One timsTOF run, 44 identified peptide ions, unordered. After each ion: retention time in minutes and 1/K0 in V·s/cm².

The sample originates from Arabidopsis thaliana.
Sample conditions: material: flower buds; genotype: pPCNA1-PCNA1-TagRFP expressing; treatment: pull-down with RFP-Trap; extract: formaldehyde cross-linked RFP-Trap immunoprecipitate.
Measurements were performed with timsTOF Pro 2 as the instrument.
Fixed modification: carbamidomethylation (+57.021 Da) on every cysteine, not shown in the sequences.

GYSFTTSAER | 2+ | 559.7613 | 20.1 min | 0.877
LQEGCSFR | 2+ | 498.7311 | 14.8 min | 0.829
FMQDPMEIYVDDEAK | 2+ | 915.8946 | 58.3 min | 1.117
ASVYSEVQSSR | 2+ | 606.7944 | 16.7 min | 0.903
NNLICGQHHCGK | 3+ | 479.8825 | 13.1 min | 0.760
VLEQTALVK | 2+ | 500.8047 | 25.0 min | 0.881
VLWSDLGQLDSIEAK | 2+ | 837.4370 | 67.9 min | 1.095
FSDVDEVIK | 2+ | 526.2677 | 32.1 min | 0.863
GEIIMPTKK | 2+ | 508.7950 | 17.7 min | 0.846
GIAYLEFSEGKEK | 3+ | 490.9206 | 39.1 min | 0.844
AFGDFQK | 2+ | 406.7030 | 21.7 min | 0.768
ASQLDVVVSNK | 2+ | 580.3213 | 25.1 min | 0.891
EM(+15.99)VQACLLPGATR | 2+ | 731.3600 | 36.1 min | 0.987
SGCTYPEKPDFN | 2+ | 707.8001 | 21.7 min | 0.954
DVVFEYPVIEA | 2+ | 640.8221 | 71.1 min | 0.943
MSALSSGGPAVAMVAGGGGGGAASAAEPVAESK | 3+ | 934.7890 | 50.1 min | 1.198
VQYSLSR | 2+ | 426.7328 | 16.8 min | 0.789
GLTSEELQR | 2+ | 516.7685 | 17.4 min | 0.861
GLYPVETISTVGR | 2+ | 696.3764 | 48.7 min | 0.984
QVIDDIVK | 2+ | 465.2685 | 30.8 min | 0.827
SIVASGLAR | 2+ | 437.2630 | 22.5 min | 0.797
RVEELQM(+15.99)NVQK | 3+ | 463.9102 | 13.0 min | 0.770
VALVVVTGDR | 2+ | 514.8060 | 36.1 min | 0.833
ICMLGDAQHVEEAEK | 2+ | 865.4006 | 28.8 min | 1.155
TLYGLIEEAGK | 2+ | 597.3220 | 52.7 min | 0.906
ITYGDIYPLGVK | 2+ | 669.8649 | 54.6 min | 0.971
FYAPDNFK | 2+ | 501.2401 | 30.3 min | 0.826
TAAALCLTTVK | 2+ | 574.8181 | 35.4 min | 0.870
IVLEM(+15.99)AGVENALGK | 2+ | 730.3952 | 43.4 min | 0.981
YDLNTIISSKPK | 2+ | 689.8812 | 39.1 min | 1.039
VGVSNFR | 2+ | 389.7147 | 18.3 min | 0.755
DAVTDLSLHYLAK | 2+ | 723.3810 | 51.8 min | 1.050
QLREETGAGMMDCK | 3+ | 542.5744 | 16.1 min | 0.795
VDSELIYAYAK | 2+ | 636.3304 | 42.8 min | 0.950
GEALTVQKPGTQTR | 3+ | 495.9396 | 14.5 min | 0.806
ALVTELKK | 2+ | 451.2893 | 17.5 min | 0.816
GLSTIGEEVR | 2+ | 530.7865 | 26.2 min | 0.883
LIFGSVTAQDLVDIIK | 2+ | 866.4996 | 77.7 min | 1.129
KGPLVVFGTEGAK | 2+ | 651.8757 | 35.2 min | 0.963
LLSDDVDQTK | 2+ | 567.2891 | 18.0 min | 0.882
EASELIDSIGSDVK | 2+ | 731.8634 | 47.2 min | 1.003
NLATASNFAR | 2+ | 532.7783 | 22.0 min | 0.866
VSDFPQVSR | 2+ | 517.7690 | 23.4 min | 0.833
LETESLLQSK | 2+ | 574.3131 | 30.3 min | 0.910